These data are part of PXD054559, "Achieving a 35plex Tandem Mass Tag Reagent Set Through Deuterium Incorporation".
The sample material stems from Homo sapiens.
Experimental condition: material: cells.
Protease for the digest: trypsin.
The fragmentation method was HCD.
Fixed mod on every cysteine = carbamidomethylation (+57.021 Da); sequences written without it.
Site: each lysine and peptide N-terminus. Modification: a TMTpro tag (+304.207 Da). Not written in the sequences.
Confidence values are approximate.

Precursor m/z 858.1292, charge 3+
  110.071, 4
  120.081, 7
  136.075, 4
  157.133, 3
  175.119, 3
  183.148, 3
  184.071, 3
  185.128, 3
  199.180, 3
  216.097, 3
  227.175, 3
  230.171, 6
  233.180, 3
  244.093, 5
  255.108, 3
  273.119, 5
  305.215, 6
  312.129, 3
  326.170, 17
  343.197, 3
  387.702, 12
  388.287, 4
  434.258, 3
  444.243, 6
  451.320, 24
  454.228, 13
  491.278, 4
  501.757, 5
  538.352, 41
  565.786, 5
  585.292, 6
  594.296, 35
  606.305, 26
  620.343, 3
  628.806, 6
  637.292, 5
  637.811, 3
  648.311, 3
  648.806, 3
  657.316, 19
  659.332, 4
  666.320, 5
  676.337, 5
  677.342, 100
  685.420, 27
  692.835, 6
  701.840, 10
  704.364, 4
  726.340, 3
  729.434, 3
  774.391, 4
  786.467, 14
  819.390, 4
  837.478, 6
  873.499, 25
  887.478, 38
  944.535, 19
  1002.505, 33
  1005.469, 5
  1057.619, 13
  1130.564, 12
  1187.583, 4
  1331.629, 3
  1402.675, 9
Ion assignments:
ion	m/z
y(1) +K	451.320
y(2) +S	538.352
y(3) +F	685.420
y(4) +T	786.467
y(5) +S	873.499
y(6) +A	944.535
y(7) +L	1057.619
b(2) +GE	491.278
b(3) +D	606.305
b(4) +A	677.342
b(5) +P	774.391
b(6) +L	887.478
b(7) +D	1002.505
b(8) +Q	1130.564
b(9) +G	1187.583
b(11) +SG	1331.629
b(12) +A	1402.675
b(4)-H2O	659.332
int. AI-CO	157.133
int. AI	185.128
int. IL-CO	199.180
int. SGA	216.097
int. IL	227.175
int. DQ	244.093
int. QGS-H2O	255.108
int. QGS	273.119
int. PLD	326.170
int. PLDQ	454.228
imm F	120.081
whole tag	305.215
Assignment: GEDAPLDQGSGAILASTFSK 99%
PTMs: only the fixed ones
Elemental formula: C100[13C]14H184N24[15N]4O38
Calculated mass: 2571.3677 Da
Share of listed intensity explained: 70%
Cleavages seen: 17 of 19
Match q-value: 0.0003
Source protein: tRNA (guanine-N(7)-)-methyltransferase non-catalytic subunit WDR4 (WDR4, P57081)
Organism: Homo sapiens
Observed mass: 2571.366 Da
Residues the ladder does not order: G1-E2, S10-G11